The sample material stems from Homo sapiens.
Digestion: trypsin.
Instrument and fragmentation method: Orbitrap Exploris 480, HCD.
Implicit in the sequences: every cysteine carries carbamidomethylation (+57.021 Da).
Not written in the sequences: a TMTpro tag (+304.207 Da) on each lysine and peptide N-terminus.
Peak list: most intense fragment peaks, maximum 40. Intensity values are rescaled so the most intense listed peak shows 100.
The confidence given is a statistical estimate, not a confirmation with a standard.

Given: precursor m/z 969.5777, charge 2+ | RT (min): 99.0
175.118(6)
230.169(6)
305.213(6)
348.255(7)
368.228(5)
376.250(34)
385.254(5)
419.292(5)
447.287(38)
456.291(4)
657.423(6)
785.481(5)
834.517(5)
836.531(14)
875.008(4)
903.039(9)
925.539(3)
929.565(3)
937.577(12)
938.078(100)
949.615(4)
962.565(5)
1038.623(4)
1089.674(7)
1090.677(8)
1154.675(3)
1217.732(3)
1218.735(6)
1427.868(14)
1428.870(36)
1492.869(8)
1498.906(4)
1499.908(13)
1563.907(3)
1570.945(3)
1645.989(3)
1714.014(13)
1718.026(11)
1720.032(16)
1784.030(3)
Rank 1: AAPLQGM(+15.99)LPGLLAPLR (99%)
Mods: oxidation on M7
Elemental formula: C82[13C]7H153N21[15N]2O22S
Monoisotopic mass: 1937.1457 Da
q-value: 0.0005
Protein: Collagen alpha-3(VI) chain (COL6A3, P12111)
Taxon: Homo sapiens
Peak identities: 175.118 (y1), 305.213 (whole tag), 348.255 (a1), 368.228 (y3-NH3), 376.250 (b1), 385.254 (y3), 419.292 (a2), 447.287 (b2), 456.291 (y4), 657.423 (b4), 785.481 (b5), 836.531 (y8), 925.539 (b7-CH4SO), 937.577 (prec-CH4SO²⁺), 949.615 (y9), 1038.623 (b8-CH4SO), 1089.674 (y11-CH4SO), 1090.677 (y11-CH4SO iso1), 1217.732 (y12-CH4SO), 1427.868 (y14-CH4SO), 1498.906 (y15-CH4SO)